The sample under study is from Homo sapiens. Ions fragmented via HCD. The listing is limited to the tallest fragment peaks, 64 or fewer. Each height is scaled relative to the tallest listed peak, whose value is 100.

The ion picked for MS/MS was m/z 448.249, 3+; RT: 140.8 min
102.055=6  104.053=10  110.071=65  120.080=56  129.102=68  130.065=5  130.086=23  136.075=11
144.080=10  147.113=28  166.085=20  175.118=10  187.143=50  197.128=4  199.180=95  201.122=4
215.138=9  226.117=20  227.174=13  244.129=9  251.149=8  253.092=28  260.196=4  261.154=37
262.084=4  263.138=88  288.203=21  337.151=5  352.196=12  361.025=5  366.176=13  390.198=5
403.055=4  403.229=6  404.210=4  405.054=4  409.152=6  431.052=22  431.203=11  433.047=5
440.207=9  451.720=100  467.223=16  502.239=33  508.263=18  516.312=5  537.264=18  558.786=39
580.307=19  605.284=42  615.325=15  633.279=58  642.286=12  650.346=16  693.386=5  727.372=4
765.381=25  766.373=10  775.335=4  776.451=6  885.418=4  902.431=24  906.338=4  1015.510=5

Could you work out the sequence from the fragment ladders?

For the precursor at m/z 448.249 in charge state 3+, the neutral mass is 1341.725 Da.

y fragments, read from the C-terminus, starting with one water and one proton (19.018):
y1 147.113: +128.095 = K
y2 261.154: +114.041 = N
y3 390.198: +129.044 = E
y4 537.264: +147.066 = F
y5 650.346: +113.082 = L/I
y6 765.381: +115.035 = D
y7 902.431: +137.050 = H
y8 1015.510: +113.079 = L/I
From: last y ion; to: whole peptide (MH+); difference: 327.22 = a stretch of undetermined residues

b series read N-terminus first; origin at a proton (1.007):
b2 227.174: +226.167 = tentatively L/I + L/I
b 693.386: +466.212 = a stretch of undetermined residues

Between the cleavages of b 227.174 and y 1015.510, by the precursor mass: 101.06 = T

That gives {226.167}TLHDLFENK; these steps do not settle the rest. L stands for leucine or isoleucine, which have the same mass.

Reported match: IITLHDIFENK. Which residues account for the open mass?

226.167 = II (calculated 226.168)
The peptide's calculated mass is 1341.729 Da.

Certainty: 0.99
Peaks accounted for: 147.11 -> y1+ | 261.15 -> y2+ | 390.20 -> y3+ | 537.26 -> y4+ | 650.35 -> y5+ | 765.38 -> y6+ | 902.43 -> y7+ | 451.72 -> y7++ | 1015.51 -> y8+ | 508.26 -> y8++ | 558.79 -> y9++ | 615.33 -> y10++ | 227.17 -> b2+ | 693.39 -> b6+ | 129.10 -> y1-H2O+ | 130.09 -> y1-NH3+ | 244.13 -> y2-NH3+ | 885.42 -> y7-NH3+ | 199.18 -> a2+ | 187.14 -> internal-IT-CO | 197.13 -> internal-IT-H2O | 215.14 -> internal-IT | 251.15 -> internal-LH | 253.09 -> internal-HD | 352.20 -> internal-TLH | 366.18 -> internal-LHD | 467.22 -> internal-TLHD | 102.06 -> immonium E | 110.07 -> immonium H | 120.08 -> immonium F